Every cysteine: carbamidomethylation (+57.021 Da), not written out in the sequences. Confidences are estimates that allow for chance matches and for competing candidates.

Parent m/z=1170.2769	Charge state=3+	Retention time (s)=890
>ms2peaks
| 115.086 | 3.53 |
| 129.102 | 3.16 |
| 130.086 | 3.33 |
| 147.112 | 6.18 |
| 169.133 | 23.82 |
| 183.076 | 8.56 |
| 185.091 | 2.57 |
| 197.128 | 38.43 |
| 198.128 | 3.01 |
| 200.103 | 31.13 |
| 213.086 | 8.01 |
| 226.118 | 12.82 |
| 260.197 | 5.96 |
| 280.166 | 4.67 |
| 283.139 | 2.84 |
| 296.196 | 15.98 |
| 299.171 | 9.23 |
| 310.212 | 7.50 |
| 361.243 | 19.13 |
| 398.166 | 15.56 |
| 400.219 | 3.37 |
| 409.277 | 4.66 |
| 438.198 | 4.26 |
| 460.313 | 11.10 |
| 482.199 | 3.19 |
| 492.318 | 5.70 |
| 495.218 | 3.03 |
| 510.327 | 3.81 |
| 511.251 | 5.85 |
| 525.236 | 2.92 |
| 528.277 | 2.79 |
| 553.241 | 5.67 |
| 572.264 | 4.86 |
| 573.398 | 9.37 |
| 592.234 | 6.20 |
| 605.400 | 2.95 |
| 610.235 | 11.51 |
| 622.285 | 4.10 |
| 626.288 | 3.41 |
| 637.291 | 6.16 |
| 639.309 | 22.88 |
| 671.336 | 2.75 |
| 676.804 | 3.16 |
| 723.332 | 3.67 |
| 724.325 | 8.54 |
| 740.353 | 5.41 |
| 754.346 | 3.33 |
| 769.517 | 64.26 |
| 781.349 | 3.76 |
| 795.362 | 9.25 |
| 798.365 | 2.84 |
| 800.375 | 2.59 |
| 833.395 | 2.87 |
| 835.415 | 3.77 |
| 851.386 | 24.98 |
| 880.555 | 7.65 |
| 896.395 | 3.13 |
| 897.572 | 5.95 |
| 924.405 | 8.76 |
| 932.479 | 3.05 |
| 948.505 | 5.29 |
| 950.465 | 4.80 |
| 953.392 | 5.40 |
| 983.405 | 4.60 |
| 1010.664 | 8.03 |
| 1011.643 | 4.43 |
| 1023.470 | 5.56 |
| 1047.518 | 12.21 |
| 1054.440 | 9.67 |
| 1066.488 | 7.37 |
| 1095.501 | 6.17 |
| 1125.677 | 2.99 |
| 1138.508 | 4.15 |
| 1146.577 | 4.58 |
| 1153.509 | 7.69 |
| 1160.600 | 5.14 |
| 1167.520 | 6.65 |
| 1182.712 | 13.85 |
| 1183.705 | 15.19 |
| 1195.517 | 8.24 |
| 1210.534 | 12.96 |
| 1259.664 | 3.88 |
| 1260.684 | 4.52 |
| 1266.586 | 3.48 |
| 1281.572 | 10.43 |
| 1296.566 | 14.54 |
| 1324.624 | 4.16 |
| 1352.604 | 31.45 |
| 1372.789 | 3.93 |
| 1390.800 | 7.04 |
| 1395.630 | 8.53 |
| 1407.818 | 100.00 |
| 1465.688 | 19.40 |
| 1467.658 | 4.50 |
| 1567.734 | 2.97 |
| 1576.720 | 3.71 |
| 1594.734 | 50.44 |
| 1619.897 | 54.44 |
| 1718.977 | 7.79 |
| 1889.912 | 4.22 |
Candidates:
  AQVTGDVEASHDAALEPVVPDPQGDLQPVLVTLK	99%
Modifications: none
Molecular formula: C154H250N40O53
Error: -0.2 ppm
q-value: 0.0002
Order not shown by the fragments: A1-Q2, G5-D6, A9-H11, P17-V18, P20-D21, P22-Q23, P28-V29
Fragment ions: 1407.818 (y(13)) | 769.517 (y(7)) | 1619.897 (y(15)) | 1594.734 (b(16)) | 197.128 (int. PV) | 1352.604 (b(14)) | 200.103 (b(2)) | 169.133 (int. PV-CO) | 639.309 (int. PQGDLQ) | 1465.688 (b(15)) | 361.243 (y(3)) | 296.196 (int. PVV) | 398.166 (int. DPQG) | 1183.705 (y(11)+i) | 1182.712 (y(11)) | 1210.534 (b(12)) | 226.118 (int. PQ) | 460.313 (y(4)) | 1281.572 (b(13)) | 573.398 (y(5)) | 299.171 (b(3)) | 183.076 (b(2)-NH3) | 1010.664 (y(9)) | 213.086 (int. PD) | 1718.977 (y(16)) | 880.555 (y(8)-NH3) | 310.212 (int. PVL) | 1390.800 (y(13)-NH3) | 147.112 (y(1)) | 1095.501 (b(11)) | 260.197 (y(2)) | 897.572 (y(8)) | 511.251 (int. PQGDL) | 572.264 (b(6)) | 409.277 (int. PVLV) | 438.198 (int. PDPQ) | 1889.912 (b(19)) | 510.327 (int. PVLVT) | 1576.720 (b(16)-H2O) | 400.219 (b(4)) | 130.086 (y(1)-NH3) | 129.102 (y(1)-H2O) | 676.804 (b(14)^2) | 495.218 (int. PDPQG) | 1125.677 (y(10)) | 283.139 (int. PQG) | 671.336 (b(7)) | 800.375 (b(8)) | 185.091 (int. PD-CO)

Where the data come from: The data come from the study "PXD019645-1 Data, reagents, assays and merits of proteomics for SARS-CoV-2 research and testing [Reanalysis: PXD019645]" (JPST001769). The enzyme used for digestion was trypsin. Data were collected on Orbitrap Fusion Lumos.